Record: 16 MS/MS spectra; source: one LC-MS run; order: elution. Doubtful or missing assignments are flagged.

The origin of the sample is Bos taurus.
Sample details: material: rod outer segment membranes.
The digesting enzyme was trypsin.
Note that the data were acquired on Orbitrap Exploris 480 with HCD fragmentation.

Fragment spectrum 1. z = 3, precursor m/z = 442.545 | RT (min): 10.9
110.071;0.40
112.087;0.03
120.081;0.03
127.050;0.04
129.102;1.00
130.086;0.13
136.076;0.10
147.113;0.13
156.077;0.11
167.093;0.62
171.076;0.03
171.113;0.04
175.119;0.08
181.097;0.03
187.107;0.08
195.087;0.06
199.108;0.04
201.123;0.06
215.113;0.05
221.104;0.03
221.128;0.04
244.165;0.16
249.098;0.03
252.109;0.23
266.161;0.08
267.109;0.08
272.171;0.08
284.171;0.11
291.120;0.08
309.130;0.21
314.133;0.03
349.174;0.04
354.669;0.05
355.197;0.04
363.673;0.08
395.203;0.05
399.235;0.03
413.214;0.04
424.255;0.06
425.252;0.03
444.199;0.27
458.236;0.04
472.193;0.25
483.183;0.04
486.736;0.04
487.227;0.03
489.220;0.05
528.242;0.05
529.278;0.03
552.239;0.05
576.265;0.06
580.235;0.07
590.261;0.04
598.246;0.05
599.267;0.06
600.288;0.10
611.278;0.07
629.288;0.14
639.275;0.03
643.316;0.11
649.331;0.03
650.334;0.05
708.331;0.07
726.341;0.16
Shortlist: {"[Carbamidomethyl]-HGGYKPTDEHK": 0.55, "H[Carbamidomethyl]GGYKPTDEHK": 0.30}
The doubt is over which residue is modified.
Observed mass: 1324.613 Da
Explained peaks under the best match: 147.113 y1; 284.171 y2; 413.214 y3; 528.242 y4; 629.288 y5; 726.341 y6; 363.673 y6^2; 195.087 b1; 252.109 b2; 309.130 b3; 472.193 b4; 600.288 b5; 349.174 b6^2; 590.261 b10^2; 129.102 y1-H2O; 130.086 y1-NH3; 266.161 y2-H2O; 395.203 y3-H2O; 611.278 y5-H2O; 708.331 y6-H2O; 354.669 y6-H2O^2; 291.120 b3-H2O; 167.093 a1; 444.199 a4; 171.113 internal PT-CO; 181.097 internal PT-H2O; 199.108 internal PT; 249.098 internal EH-H2O; 267.109 internal EH; 314.133 internal PTD; 483.183 internal TDEH; 580.235 internal PTDEH; 110.071 Imm-H; 136.076 Imm-Y

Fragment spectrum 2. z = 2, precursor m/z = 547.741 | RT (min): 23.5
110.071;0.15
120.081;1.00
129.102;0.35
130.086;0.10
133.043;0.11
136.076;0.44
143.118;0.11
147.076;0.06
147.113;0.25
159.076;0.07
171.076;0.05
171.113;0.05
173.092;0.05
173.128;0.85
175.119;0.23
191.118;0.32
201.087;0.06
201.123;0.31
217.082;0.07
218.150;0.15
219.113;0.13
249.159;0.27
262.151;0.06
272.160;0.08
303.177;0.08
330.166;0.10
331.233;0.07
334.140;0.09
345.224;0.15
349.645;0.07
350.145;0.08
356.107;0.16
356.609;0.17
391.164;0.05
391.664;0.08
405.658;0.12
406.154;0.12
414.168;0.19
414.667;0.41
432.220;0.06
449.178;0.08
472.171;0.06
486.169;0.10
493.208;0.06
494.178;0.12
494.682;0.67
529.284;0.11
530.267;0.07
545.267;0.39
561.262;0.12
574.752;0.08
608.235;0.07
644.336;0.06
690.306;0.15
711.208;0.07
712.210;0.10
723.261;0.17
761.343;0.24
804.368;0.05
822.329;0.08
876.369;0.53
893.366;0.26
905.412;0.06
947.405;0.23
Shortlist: {"FADAEEEQR": 0.99}
Observed mass: 1093.467 Da | Order not fixed by the main ion series: none
Explained peaks: 175.119 y1; 303.177 y2; 432.220 y3; 561.262 y4; 690.306 y5; 761.343 y6; 876.369 y7; 947.405 y8; 219.113 b2; 334.140 b3; 191.118 a2; 120.081 Imm-F

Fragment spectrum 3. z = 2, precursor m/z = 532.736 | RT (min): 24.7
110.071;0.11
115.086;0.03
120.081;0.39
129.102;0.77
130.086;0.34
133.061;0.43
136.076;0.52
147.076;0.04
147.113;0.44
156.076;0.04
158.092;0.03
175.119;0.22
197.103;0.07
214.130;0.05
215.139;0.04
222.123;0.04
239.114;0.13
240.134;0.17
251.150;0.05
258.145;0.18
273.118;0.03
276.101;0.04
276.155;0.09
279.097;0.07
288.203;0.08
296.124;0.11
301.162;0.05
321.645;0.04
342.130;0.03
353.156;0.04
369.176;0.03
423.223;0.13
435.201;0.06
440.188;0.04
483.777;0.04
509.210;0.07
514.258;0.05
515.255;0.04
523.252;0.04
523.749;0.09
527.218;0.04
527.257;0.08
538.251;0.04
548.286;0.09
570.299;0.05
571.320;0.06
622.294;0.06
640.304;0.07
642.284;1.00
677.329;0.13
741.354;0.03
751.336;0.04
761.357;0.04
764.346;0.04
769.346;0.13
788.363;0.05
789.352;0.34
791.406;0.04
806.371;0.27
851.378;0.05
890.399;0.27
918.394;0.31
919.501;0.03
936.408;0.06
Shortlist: {"THNSSLEYN": 0.99}
Observed mass: 1063.457 Da | Order not fixed by the main ion series: T1-H2
Explained peaks: 133.061 y1; 296.124 y2; 538.251 y4; 239.114 b2; 353.156 b3; 440.188 b4; 527.218 b5; 640.304 b6; 769.346 b7; 279.097 y2-NH3; 509.210 b5-H2O; 622.294 b6-H2O; 751.336 b7-H2O; 741.354 a7; 110.071 Imm-H; 136.076 Imm-Y

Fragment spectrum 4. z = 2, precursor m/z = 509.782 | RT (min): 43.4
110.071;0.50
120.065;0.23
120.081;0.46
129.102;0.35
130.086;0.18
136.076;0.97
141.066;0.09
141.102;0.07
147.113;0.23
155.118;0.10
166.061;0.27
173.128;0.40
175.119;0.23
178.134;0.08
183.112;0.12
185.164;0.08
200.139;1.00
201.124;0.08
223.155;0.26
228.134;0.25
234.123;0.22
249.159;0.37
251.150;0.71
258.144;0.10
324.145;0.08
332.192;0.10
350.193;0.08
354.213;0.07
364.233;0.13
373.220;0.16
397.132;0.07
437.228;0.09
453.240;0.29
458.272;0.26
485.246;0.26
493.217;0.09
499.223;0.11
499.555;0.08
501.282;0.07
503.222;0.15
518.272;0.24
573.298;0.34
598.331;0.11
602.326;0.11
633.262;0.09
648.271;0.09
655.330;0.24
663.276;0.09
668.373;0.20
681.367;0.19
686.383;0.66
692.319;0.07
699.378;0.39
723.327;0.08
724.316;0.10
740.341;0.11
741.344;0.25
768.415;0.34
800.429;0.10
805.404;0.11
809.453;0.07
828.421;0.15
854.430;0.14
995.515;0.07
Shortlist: {"LHLHWGQK": 0.99}
Observed mass: 1017.549 Da | Order not fixed by the main ion series: G6-Q7
Explained peaks: 147.113 y1; 332.192 y3; 518.272 y4; 655.330 y5; 768.415 y6; 453.240 y7^2; 251.150 b2; 364.233 b3; 129.102 y1-H2O; 130.086 y1-NH3; 258.144 y2-NH3; 223.155 a2; 437.228 internal LHW; 110.071 Imm-H

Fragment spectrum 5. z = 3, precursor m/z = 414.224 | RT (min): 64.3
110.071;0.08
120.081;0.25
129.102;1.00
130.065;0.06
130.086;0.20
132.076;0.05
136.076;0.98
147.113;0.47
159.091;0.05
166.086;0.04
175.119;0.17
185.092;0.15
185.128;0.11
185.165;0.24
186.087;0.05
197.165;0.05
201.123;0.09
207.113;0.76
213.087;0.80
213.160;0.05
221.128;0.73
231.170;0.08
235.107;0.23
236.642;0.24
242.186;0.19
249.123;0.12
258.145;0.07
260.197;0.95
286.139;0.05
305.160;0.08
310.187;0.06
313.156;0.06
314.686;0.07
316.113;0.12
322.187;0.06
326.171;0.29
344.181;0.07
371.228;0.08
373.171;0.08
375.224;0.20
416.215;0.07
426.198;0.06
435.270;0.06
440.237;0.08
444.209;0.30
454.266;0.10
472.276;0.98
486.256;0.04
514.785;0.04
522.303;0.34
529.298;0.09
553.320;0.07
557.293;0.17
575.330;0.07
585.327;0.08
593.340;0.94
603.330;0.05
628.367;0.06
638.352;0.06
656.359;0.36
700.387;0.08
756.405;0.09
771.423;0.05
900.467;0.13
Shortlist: {"NQLGQFLQHR": 0.45, "other": 0.55}
Observed mass: 1239.650 Da
Explained peaks: 175.119 y1; 440.237 y3; 553.320 y4; 700.387 y5; 110.071 Imm-H; 120.081 Imm-F

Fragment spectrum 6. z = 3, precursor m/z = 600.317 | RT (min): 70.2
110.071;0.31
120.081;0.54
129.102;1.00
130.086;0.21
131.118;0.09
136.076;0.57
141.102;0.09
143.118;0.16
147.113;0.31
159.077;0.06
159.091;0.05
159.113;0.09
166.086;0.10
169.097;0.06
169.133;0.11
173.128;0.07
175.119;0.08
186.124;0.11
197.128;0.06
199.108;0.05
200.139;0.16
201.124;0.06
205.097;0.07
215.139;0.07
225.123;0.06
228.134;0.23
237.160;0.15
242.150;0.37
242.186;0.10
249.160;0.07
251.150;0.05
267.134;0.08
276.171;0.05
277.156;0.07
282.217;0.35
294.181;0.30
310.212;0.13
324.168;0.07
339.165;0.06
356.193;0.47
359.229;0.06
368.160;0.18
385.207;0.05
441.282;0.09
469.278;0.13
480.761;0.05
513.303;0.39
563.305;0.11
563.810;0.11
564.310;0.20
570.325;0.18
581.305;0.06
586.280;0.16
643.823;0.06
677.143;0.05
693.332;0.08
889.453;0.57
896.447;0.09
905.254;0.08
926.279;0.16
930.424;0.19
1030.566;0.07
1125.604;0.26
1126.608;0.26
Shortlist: unknown
Observed mass: 1797.929 Da

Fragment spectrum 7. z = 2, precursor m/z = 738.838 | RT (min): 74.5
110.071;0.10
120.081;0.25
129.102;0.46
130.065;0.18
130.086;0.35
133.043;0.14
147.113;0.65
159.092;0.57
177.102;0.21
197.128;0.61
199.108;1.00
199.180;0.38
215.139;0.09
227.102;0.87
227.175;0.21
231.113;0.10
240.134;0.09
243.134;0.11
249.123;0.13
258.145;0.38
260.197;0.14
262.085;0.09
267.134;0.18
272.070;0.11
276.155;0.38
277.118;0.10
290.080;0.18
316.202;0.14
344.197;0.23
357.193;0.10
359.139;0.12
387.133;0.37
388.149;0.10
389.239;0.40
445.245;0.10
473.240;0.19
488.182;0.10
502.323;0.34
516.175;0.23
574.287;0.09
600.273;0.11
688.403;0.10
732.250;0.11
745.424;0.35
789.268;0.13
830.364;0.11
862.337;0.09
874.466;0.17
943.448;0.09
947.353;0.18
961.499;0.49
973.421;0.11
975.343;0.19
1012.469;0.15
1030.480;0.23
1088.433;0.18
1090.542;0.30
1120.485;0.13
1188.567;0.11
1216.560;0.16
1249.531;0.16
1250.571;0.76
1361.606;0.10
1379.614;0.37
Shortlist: {"PEC[Carbamidomethyl]ESEGWLLEK": 0.99}
Observed mass: 1475.661 Da | Order not fixed by the main ion series: none
Explained peaks: 147.113 y1; 276.155 y2; 389.239 y3; 502.323 y4; 688.403 y5; 745.424 y6; 874.466 y7; 961.499 y8; 1090.542 y9; 1250.571 y10; 1379.614 y11; 227.102 b2; 387.133 b3; 516.175 b4; 732.250 b6; 789.268 b7; 975.343 b8; 1088.433 b9; 129.102 y1-H2O; 130.086 y1-NH3; 258.145 y2-H2O; 1361.606 y11-H2O; 199.108 a2; 359.139 a3; 488.182 a4; 947.353 a8; 199.180 internal LL-CO; 215.139 internal LE-CO; 227.175 internal LL; 243.134 internal LE; 262.085 internal EC[Carbamidomethyl]-CO; 272.070 internal EC[Carbamidomethyl]-H2O; 290.080 internal EC[Carbamidomethyl]; 357.193 internal GWL; 133.043 Imm-C(cam); 159.092 Imm-W

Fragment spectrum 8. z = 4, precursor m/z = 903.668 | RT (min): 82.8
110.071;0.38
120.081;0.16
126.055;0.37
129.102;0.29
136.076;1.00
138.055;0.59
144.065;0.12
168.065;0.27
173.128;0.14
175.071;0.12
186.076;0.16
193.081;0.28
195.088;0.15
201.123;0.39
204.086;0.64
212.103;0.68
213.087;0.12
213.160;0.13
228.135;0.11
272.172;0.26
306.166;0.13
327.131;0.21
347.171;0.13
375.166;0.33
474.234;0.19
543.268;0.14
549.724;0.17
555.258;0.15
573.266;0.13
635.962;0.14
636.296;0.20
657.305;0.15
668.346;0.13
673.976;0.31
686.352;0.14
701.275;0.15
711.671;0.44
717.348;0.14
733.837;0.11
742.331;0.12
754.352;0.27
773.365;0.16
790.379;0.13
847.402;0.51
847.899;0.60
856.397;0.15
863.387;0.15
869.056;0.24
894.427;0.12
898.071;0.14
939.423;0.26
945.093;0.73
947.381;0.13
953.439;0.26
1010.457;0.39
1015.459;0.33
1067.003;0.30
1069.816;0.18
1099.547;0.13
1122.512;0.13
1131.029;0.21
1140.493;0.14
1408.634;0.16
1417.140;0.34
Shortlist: {"HGGYKPTDEHKTDLNPDNLQGGDDLDPNYVLSS": 0.99}
Observed mass: 3610.643 Da | Order not fixed by the main ion series: H1-G2, G3-K5, P6-D8, E9-D13, P16-D17, G22-D24, P27-N28
Explained peaks: 193.081 y2; 306.166 y3; 894.427 y8; 195.088 b2; 543.268 b5; 856.397 b8; 733.837 b13^2; 790.379 b14^2; 847.402 b15^2; 953.439 b17^2; 635.962 b17^3; 1010.457 b18^2; 673.976 b18^3; 1067.003 b19^2; 711.671 b19^3; 1131.029 b20^2; 754.352 b20^3; 773.365 b21^3; 869.056 b24^3; 1417.140 b26^2; 945.093 b26^3; 1015.459 b28^3; 1069.816 b29^3; 175.071 y2-H2O; 1408.634 b26-NH3^2; 173.128 internal LS-CO; 201.123 internal LS; 212.103 internal NP; 213.087 internal PD; 213.160 internal VL; 228.135 internal LN; 327.131 internal NPD; 375.166 internal PNY; 474.234 internal PNYV; 110.071 Imm-H; 136.076 Imm-Y; 636.296 b17^3 M+1; 847.899 b15^2 M+1

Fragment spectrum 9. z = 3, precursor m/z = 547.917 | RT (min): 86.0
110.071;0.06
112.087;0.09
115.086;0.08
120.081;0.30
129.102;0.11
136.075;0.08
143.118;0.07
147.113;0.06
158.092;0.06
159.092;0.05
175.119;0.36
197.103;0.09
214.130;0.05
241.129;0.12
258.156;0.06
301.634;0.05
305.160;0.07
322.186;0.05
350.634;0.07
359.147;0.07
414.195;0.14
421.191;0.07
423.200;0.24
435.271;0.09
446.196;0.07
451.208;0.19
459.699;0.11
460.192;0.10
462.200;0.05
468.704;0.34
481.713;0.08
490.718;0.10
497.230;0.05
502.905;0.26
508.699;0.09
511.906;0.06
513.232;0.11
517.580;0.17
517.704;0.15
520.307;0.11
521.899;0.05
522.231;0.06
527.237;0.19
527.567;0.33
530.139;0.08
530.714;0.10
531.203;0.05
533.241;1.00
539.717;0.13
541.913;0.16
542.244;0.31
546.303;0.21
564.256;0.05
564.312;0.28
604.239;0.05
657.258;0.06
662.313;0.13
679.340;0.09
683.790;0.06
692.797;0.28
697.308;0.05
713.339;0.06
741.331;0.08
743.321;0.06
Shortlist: {"TRPC[Carbamidomethyl]PEAIDEIFR with a calcium ion in place of two protons (+37.947 Da) (unlocalised)": 0.90}
Observed mass: 1640.729 Da
Explained peaks: 175.119 y1; 322.186 y2; 435.271 y3; 564.312 y4; 359.147 y5^2; 451.208 y7^2; 564.256 y9^2; 692.797 y11^2; 462.200 y11^3; 258.156 b2; 741.331 b6; 539.717 b9^2; 604.239 b10^2; 158.092 y1-NH3; 305.160 y2-NH3; 546.303 y4-H2O; 350.634 y5-NH3^2; 683.790 y11-H2O^2; 241.129 b2-NH3; 497.230 b4-H2O; 530.714 b9-H2O^2; 531.203 b9-NH3^2; 713.339 a6; 541.913 p-H2O^3; 542.244 p-NH3^3; 112.087 Imm-R-NH3; 120.081 Imm-F

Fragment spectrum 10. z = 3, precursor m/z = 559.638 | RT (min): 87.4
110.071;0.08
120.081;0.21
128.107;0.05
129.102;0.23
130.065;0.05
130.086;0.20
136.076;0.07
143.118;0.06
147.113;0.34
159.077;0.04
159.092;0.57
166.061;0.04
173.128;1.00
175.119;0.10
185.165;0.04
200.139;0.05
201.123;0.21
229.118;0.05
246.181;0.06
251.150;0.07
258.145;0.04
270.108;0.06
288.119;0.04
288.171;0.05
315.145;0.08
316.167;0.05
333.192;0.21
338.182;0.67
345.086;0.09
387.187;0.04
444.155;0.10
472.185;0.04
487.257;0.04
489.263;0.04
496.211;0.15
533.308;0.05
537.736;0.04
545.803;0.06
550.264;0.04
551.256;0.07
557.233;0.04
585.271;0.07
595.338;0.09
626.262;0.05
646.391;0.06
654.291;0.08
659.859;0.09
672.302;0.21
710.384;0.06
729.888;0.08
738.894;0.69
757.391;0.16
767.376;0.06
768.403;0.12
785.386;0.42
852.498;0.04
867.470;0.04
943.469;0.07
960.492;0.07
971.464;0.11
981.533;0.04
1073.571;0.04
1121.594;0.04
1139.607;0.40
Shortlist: {"SIGTEVIGTLRPDYR": 0.99}
Observed mass: 1675.892 Da | Order not fixed by the main ion series: S1-I2, G8-R11, P12-D13
Explained peaks: 175.119 y1; 338.182 y2; 550.264 y4; 489.263 y8^2; 545.803 y9^2; 595.338 y10^2; 659.859 y11^2; 710.384 y12^2; 738.894 y13^2; 201.123 b2; 258.145 b3; 960.492 y8-NH3; 1073.571 y9-NH3; 729.888 y13-H2O^2; 173.128 a2; 270.108 internal GTE-H2O; 288.119 internal GTE; 387.187 internal GTEV; 136.076 Imm-Y

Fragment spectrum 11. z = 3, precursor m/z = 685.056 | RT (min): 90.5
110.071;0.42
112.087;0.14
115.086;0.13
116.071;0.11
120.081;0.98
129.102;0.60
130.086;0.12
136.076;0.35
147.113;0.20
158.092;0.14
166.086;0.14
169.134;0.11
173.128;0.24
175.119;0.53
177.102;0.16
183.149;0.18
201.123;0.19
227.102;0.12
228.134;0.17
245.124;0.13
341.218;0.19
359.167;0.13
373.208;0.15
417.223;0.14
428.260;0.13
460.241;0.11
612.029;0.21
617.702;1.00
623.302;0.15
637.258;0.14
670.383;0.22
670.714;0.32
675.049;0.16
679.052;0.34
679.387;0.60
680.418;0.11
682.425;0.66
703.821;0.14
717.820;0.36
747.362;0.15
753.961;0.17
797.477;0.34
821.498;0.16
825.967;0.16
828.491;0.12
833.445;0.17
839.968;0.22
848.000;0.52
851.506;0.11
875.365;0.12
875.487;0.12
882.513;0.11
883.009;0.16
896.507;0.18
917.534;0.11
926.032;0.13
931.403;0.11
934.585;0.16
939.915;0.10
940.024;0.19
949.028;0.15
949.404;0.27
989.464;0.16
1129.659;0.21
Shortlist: {"SDRTSTVQNLLRPPIISR": 0.99}
Observed mass: 2052.146 Da | Order not fixed by the main ion series: S1-D2, T6-V7, Q8-N9, L10-R12, P13-I15
Explained peaks: 175.119 y1; 682.425 y6; 753.961 y13^2; 797.477 y14^2; 848.000 y15^2; 617.702 y16^3; 359.167 b3; 747.362 b7; 989.464 b9; 839.968 b15^2; 896.507 b16^2; 940.024 b17^2; 158.092 y1-NH3; 245.124 y2-NH3; 821.498 y7-NH3; 934.585 y8-NH3; 917.534 y16-NH3^2; 679.052 p-H2O^3; 341.218 internal NLL; 112.087 Imm-R-NH3; 679.387 p-H2O^3 M+1

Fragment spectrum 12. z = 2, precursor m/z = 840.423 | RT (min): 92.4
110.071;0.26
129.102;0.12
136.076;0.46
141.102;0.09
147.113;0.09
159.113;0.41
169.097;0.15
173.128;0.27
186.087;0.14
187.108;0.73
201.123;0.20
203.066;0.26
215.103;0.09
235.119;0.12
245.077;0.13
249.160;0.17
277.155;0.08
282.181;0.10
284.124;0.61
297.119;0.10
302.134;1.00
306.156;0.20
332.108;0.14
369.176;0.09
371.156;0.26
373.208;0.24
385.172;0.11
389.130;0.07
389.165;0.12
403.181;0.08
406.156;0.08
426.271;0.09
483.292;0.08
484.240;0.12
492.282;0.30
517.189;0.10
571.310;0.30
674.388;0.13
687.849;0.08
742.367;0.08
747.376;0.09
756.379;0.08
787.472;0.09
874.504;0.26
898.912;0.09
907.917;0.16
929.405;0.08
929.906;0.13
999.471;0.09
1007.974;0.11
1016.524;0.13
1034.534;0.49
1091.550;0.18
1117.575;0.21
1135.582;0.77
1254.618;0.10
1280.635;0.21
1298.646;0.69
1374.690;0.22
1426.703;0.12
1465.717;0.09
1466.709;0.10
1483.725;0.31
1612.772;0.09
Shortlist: no reliable match
Observed mass: 1678.831 Da

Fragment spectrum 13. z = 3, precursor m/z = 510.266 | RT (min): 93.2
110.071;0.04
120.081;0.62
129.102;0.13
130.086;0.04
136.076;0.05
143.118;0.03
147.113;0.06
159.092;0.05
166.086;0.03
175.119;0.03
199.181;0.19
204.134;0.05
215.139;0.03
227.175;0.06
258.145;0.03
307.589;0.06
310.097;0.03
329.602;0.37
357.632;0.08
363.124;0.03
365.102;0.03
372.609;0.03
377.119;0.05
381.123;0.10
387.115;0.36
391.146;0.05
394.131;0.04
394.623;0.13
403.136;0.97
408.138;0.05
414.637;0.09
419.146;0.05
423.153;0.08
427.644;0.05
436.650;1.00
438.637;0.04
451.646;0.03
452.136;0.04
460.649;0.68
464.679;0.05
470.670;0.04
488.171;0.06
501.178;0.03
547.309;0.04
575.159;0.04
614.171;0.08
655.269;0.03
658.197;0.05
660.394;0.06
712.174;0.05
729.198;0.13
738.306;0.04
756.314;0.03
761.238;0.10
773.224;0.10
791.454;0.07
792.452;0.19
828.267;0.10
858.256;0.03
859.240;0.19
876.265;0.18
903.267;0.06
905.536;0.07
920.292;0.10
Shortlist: {"SEHSVDTLLETLGK": 0.85, "other": 0.15}
Observed mass: 1527.776 Da | Order not fixed by the main ion series: S1-D6, E10-L12
Explained peaks: 147.113 y1; 204.134 y2; 547.309 y5; 660.394 y6; 655.269 b6; 756.314 b7; 129.102 y1-H2O; 130.086 y1-NH3; 738.306 b7-H2O; 110.071 Imm-H

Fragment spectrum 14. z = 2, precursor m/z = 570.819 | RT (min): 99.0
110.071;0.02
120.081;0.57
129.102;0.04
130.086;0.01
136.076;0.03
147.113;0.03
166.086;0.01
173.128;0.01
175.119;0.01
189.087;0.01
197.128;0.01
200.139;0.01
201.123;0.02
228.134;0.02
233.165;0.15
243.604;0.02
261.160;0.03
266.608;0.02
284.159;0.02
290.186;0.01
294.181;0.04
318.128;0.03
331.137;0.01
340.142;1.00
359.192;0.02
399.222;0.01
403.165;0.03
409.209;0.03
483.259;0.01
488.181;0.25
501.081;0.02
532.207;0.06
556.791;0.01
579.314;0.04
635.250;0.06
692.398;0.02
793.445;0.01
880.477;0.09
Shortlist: {"FISTIGIDFK": 0.95}
Observed mass: 1139.623 Da | Order not fixed by the main ion series: F1-I2, G6-I7
Explained peaks: 147.113 y1; 294.181 y2; 409.209 y3; 579.314 y5; 692.398 y6; 793.445 y7; 880.477 y8; 261.160 b2; 129.102 y1-H2O; 130.086 y1-NH3; 233.165 a2; 359.192 internal STIG; 399.222 internal IGID; 120.081 Imm-F

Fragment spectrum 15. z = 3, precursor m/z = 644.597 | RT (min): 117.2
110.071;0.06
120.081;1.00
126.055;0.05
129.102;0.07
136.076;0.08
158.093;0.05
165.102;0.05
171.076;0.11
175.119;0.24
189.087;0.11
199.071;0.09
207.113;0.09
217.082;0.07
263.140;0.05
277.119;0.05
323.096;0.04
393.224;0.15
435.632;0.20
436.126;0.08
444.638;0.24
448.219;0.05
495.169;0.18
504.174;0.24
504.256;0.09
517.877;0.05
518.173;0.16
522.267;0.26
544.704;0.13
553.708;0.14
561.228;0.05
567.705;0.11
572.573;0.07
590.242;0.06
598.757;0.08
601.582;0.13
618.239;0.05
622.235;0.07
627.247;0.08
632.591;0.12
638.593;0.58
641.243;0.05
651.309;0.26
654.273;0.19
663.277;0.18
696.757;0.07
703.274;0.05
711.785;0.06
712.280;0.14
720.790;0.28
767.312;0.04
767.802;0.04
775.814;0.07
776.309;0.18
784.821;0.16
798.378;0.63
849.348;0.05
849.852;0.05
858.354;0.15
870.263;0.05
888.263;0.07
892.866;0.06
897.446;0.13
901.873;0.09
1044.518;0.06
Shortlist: {"ESFQDENFVFEEFAR, carrying a calcium ion in place of two protons (+37.947 Da) at an undetermined site": 0.90}
Observed mass: 1930.769 Da
Explained peaks: 175.119 y1; 393.224 y3; 522.267 y4; 651.309 y5; 798.378 y6; 897.446 y7; 1044.518 y8; 663.277 y10^2; 720.790 y11^2; 784.821 y12^2; 858.354 y13^2; 572.573 y13^3; 901.873 y14^2; 601.582 y14^3; 217.082 b2; 888.263 b7; 158.093 y1-NH3; 504.256 y4-H2O; 654.273 y10-H2O^2; 711.785 y11-H2O^2; 712.280 y11-NH3^2; 775.814 y12-H2O^2; 776.309 y12-NH3^2; 849.348 y13-H2O^2; 892.866 y14-H2O^2; 199.071 b2-H2O; 870.263 b7-H2O; 189.087 a2; 638.593 p-H2O^3; 277.119 internal FE; 120.081 Imm-F; 849.852 y13-H2O^2 M+1

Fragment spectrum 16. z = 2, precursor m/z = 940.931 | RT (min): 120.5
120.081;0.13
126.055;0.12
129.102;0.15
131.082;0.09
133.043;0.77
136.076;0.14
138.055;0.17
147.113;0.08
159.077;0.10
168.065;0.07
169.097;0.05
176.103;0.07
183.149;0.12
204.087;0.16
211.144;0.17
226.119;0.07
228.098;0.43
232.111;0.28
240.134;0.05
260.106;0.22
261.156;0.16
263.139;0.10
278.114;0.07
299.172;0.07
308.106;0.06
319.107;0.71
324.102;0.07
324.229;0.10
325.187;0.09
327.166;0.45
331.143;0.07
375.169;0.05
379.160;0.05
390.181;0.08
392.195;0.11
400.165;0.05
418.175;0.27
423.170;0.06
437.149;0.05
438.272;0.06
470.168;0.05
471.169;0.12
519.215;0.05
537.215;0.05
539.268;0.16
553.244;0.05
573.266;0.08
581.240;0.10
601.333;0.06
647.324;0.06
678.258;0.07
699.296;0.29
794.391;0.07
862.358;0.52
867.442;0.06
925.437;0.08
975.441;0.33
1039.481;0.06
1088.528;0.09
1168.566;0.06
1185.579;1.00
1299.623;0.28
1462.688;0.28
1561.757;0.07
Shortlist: {"SAC[Carbamidomethyl]VYNPIIYC[Carbamidomethyl]FMNK as its M+1 isotope": 0.99}
Observed mass: 1879.847 Da (M+1 peak) | Order not fixed by the main ion series: S1-A2
Explained peaks: 147.113 y1; 261.156 y2; 392.195 y3; 539.268 y4; 699.296 y5; 862.358 y6; 975.441 y7; 1088.528 y8; 1185.579 y9; 1299.623 y10; 1462.688 y11; 1561.757 y12; 159.077 b2; 319.107 b3; 418.175 b4; 581.240 b5; 129.102 y1-H2O; 375.169 y3-NH3; 400.165 b4-H2O; 678.258 b6-NH3; 131.082 a2; 390.181 a4; 553.244 a5; 183.149 internal PI-CO; 211.144 internal PI; 232.111 internal C[Carbamidomethyl]V-CO; 260.106 internal C[Carbamidomethyl]V; 263.139 internal VY; 278.114 internal YN; 308.106 internal C[Carbamidomethyl]F; 324.102 internal YC[Carbamidomethyl]; 324.229 internal PII; 325.187 internal NPI; 331.143 internal AC[Carbamidomethyl]V; 423.170 internal C[Carbamidomethyl]VY; 438.272 internal NPII; 471.169 internal YC[Carbamidomethyl]F; 537.215 internal C[Carbamidomethyl]VYN; 647.324 internal PIIYC[Carbamidomethyl]; 794.391 internal PIIYC[Carbamidomethyl]F; 120.081 Imm-F; 133.043 Imm-C(cam); 136.076 Imm-Y